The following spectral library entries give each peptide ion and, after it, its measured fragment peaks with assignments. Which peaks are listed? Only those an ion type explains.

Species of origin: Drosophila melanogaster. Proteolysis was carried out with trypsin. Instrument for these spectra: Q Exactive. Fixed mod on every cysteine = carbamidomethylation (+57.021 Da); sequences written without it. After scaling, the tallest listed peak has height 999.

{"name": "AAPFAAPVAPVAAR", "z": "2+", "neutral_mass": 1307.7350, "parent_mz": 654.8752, "mz_array": [780.473, 316.166, 851.510, 387.203, 922.548, 217.134, 245.129, 458.240, 359.208, 1069.616, 584.348, 430.245, 529.278, 513.315, 240.134, 501.282, 583.838, 390.740, 120.081, 683.421, 115.087, 175.119, 484.256, 1166.670, 290.149, 268.166, 169.097, 763.448, 339.203, 496.289, 143.082, 219.113], "intensity_array": [999, 351, 274, 256, 235, 191, 187, 123, 82, 71, 60, 59, 57, 56, 46, 43, 39, 34, 33, 30, 28, 25, 24, 18, 15, 15, 15, 15, 14, 13, 12, 10], "label": ["y(8)", "internal-APF", "y(9)", "b(4)", "y(10)", "internal-PF-CO", "internal-PF", "b(5)", "a(4)", "y(11)", "y(6)", "a(5)", "b(6)", "y(5)", "b(3)", "a(6)", "y(12)^2", "y(8)^2", "immonium F", "y(7)", "a(2)", "y(1)", "internal-PFAAP", "y(12)", "internal-FAA", "internal-APV", "internal-AP", "y(8)-NH3", "internal-AAPV", "y(5)-NH3", "b(2)", "internal-FA"]}
Probability: 99%